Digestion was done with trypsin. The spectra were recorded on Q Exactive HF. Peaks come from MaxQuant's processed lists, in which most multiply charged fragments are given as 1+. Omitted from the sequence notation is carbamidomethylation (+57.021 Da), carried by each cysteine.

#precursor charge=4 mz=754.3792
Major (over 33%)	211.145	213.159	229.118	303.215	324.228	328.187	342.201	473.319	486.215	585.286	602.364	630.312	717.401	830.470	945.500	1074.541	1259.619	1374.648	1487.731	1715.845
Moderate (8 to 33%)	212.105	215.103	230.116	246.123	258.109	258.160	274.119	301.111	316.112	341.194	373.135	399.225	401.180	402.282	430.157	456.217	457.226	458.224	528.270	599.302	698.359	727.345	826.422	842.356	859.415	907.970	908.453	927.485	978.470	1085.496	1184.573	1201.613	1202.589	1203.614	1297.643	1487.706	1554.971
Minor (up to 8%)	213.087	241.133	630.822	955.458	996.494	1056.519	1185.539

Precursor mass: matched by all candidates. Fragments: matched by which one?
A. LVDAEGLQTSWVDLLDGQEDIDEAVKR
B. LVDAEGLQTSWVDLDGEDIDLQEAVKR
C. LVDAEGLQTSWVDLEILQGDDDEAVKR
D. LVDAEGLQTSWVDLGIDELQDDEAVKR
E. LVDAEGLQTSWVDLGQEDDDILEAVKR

Pick A, LVDAEGLQTSWVDLLDGQEDIDEAVKR. Matched b and y ion counts: 21 for A, 15 for B, 16 for C, 17 for D and 15 for E.

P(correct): 99%
Labelled peaks: 213.159 b2+, 215.103 internal-VD, 229.118 internal-DL, 246.123 internal-SW-CO, 258.109 internal-QE, 274.119 internal-SW, 301.111 internal-DGQ, 303.215 y2+, 316.112 internal-DAE, 328.187 b3+, 342.201 internal-DLL, 373.135 internal-QED, 399.225 b4+, 401.180 internal-WVD, 402.282 y3+, 430.157 internal-DGQE, 457.226 internal-DLLD, 473.319 y4+, 486.215 internal-QEDI, 528.270 b5+, 585.286 b6+, 602.364 y5+, 630.312 y11++, 826.422 b8+, 830.470 y7+, 907.970 y16++, 927.485 b9+, 945.500 y8+, 996.494 b10-H2O+, 1056.519 y9-H2O+, 1074.541 y9+, 1202.589 y10+, 1259.619 y11+, 1374.648 y12+, 1487.731 y13+, 1715.845 y15+